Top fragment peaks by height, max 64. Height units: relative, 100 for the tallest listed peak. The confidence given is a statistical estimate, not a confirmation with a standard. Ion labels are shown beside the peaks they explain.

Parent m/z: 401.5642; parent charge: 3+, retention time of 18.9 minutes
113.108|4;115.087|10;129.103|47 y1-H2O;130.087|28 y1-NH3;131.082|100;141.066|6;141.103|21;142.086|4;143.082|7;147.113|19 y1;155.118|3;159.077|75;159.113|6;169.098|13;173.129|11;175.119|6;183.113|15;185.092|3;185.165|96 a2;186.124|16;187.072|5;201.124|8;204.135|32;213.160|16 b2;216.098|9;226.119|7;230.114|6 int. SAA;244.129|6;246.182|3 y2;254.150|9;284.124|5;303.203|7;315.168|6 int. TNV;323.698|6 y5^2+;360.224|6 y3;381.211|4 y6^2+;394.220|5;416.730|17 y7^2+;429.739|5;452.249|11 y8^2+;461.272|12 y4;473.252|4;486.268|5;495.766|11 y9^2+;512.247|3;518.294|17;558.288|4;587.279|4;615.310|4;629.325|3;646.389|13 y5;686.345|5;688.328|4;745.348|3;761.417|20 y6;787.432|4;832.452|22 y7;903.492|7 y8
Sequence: VLSAADK[Carbamidomethyl]TNVK
Probability correct: 70%
Also possible: n/a

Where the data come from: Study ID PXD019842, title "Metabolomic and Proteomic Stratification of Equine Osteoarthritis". The sample was prepared from Equus caballus. The sample: material: synovial fluid; extract: native (no depletion). Cleavage enzyme: trypsin. Spectra from Q Exactive.